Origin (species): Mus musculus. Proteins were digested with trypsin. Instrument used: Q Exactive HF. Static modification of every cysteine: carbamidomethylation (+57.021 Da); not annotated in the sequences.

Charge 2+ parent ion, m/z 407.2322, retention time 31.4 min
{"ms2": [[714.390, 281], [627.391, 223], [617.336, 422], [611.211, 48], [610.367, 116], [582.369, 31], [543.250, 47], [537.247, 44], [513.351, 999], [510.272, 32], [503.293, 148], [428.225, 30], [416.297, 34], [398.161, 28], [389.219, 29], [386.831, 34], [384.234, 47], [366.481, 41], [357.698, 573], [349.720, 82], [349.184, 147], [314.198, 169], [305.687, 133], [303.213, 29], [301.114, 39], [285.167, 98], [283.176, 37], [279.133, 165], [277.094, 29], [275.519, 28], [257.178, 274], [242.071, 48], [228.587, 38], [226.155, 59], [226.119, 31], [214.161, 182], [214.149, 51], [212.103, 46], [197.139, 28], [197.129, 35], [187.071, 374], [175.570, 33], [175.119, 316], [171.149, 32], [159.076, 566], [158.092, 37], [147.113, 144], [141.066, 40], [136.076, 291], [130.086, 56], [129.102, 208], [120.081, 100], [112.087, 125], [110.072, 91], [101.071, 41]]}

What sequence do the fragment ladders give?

Precursor m/z 407.2322 at 2+ works out to 812.450 Da neutral mass.

y series, C-terminal end first, starting from the mass of water plus a proton (19.018):
y1 175.119: +156.101 = R
y2 303.213: +128.094 = K
y3 416.297: +113.084 = L/I
y4 513.351: +97.054 = P
y5 627.391: +114.040 = N
Taking the last y ion from MH+ leaves 186.07 = tentatively W, or A + D, or E + G, order unknown

From the N-terminus, the b series, with one proton (1.007) as its origin:
b? 187.071: +186.064 = tentatively W, or A + D, or E + G, order unknown
b? 301.114: +114.043 = N
b? 398.161: +97.047 = P
Gap from the last b ion to MH+ - H2O: 397.29 = an open gap

That gives {186.064}NPLKR; these steps do not settle the rest. Any L could be I.

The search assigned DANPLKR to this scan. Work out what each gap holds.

- DA: calculated 186.064, observed 186.064
The whole peptide comes to 812.450 Da, against 812.450 measured.

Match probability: 99%
Peak annotations:
  112.087 R-17 immonium
  158.092 y_1-17
  159.076 a_2
  175.119 y_1
  187.071 b_2
  212.103 internal-NP
  257.178 y_4^2
  301.114 b_3
  303.213 y_2
  305.687 y_5-17^2
  314.198 y_5^2
  349.720 y_6^2
  398.161 b_4
  416.297 y_3
  513.351 y_4
  610.367 y_5-17
  627.391 y_5